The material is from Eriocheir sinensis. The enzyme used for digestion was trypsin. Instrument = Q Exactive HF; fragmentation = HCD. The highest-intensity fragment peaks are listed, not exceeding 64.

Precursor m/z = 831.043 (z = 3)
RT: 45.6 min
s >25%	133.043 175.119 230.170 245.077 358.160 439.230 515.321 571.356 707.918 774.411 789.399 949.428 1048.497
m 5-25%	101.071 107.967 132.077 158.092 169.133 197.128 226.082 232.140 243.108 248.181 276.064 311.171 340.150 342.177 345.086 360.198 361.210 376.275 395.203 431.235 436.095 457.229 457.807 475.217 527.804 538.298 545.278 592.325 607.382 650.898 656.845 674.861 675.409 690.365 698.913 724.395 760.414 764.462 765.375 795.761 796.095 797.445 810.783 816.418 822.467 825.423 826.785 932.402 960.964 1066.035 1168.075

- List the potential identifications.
  EDLVC[Carbamidomethyl]DC[Carbamidomethyl]LPVNQVC[Carbamidomethyl]PFNAQGR (0.99)

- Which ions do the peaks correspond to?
  m/z 101.071: imm(Q)
m/z 133.043: imm(C(cam))
m/z 158.092: y1-17
m/z 175.119: y1
m/z 232.140: y2
m/z 245.077: b2
m/z 311.171: internal-PVN
m/z 340.150: b3-18
m/z 342.177: internal-VNQ
m/z 358.160: b3
m/z 360.198: y3
m/z 395.203: y7^2
m/z 431.235: y4
m/z 436.095: internal-C[Carbamidomethyl]DC[Carbamidomethyl]
m/z 439.230: internal-PVNQ
m/z 457.229: b4
m/z 475.217: y8^2
m/z 538.298: internal-PVNQV
m/z 545.278: y5
m/z 789.399: y7
m/z 932.402: y8-17
m/z 949.428: y8
m/z 1048.497: y9

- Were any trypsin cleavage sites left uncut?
  Count: 0.